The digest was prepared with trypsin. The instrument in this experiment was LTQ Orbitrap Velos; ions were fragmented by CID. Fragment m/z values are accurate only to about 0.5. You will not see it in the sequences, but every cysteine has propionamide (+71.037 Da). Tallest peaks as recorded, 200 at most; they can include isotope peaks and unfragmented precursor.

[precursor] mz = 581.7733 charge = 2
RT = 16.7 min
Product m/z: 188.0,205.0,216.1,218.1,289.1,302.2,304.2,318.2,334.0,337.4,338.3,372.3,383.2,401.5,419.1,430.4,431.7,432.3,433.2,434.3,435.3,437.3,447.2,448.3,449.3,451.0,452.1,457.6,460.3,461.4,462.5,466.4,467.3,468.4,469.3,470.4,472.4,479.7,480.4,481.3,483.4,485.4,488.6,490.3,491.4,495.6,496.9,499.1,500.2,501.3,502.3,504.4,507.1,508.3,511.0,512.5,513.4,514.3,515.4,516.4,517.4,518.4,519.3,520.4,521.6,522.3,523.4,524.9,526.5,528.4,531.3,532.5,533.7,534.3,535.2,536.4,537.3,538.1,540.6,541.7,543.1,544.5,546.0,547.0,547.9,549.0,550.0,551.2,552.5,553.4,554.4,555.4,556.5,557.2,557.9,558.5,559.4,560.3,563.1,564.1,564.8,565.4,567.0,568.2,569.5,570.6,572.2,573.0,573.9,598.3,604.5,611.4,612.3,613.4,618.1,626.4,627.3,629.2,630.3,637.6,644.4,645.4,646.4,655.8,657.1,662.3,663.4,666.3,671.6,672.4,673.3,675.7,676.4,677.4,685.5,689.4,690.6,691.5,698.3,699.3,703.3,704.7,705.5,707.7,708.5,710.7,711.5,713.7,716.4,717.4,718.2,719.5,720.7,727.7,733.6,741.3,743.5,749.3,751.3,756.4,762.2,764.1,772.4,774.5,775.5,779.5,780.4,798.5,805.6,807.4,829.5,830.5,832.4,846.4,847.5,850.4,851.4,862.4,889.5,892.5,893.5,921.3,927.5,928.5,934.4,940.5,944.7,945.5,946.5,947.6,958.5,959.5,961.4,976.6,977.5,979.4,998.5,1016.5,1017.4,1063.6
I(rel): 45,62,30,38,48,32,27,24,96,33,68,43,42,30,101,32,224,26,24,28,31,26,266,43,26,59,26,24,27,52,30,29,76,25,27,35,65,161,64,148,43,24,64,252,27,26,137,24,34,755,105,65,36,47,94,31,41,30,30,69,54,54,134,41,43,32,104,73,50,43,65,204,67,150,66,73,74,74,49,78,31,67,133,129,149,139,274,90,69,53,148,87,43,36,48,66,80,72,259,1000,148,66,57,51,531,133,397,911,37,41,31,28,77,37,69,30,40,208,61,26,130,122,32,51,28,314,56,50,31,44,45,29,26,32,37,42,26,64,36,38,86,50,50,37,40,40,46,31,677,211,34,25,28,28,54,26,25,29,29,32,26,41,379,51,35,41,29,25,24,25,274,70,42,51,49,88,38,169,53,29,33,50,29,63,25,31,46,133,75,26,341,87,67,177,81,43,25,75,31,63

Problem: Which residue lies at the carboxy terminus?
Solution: Lysine, K.

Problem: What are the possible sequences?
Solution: GM[+15.9949]ELSQPDAAK (99%)

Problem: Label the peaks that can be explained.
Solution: parent-H2O++ at 573.0, y5 at 501.3, y7 at 716.4, y9 at 958.5, b6 at 662.3, y8 at 829.5, b4 at 447.2, y7 M+1 at 717.4, y6 at 629.2, y9++ at 479.7, b5 at 534.3, b9 at 945.5, b6-H2O at 644.4, y5 M+1 at 502.3, a4 at 419.1, b3 at 334.0, y9 M+1 at 959.5, b9 M+1 at 946.5, b10 at 1016.5, y8 M+1 at 830.5, b5 M+1 at 535.2, y6 M+1 at 630.3, b6 M+1 at 663.4, b4 M+1 at 448.3, y2 at 218.1, b10 M+1 at 1017.4, b9-H2O at 927.5, b10-H2O at 998.5

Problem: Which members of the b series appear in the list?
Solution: b3, b4, b5, b6, b9 and b10.

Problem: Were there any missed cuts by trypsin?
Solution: No missed sites.